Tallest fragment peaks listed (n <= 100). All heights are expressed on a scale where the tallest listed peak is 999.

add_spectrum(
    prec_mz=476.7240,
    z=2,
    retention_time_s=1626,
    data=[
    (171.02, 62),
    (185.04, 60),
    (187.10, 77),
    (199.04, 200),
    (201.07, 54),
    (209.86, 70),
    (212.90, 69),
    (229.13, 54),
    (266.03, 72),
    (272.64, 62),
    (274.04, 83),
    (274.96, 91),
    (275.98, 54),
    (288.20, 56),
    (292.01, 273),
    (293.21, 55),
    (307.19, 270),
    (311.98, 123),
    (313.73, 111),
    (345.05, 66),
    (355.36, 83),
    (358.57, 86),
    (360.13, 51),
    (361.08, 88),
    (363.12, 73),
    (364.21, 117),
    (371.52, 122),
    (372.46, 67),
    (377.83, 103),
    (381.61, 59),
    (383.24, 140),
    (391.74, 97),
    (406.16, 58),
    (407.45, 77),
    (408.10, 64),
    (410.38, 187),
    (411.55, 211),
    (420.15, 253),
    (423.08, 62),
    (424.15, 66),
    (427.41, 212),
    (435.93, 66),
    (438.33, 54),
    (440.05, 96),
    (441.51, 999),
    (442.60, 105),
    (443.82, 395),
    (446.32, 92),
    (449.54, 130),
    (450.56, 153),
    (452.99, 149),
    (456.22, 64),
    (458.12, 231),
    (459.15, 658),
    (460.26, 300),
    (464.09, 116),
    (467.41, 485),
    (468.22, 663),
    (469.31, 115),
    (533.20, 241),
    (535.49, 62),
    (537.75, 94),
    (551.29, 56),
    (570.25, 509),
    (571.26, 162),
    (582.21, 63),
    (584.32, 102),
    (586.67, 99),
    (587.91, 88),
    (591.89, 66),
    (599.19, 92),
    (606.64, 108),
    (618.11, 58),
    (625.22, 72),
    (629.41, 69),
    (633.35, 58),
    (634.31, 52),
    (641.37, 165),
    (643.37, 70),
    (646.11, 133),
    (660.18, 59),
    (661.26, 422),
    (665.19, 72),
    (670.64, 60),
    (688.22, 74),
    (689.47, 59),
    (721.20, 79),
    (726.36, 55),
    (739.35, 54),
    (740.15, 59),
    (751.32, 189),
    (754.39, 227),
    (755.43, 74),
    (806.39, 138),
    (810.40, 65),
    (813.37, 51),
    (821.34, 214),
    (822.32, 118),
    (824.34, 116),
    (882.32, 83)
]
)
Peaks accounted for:
- y2+, 307.19
- y5+, 661.26
- y6+, 821.34
- b2+, 292.01
- b6+, 806.39
- b2-H2O+, 274.04
- y3+ or b3+, 420.15
- b4+ or y4+, 533.20
- prec-H2O++, 467.41
- y6+ isotope, 822.32
Rank 1: MC(cam)QIIC(cam)K (confidence 0.98)
Molecular formula: C38H69N11O11S3 | Calculated monoisotopic mass: 951.4340 Da | Error: -0.6 ppm | Matched intensity: 18% | Bonds covered: 4 of 6 | Stretches of unproven order: Q3-I5

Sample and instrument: Digestion of the proteins employed trypsin. Precursor fragmentation: CID. MS2 resolution: low (0.5 m/z tolerance).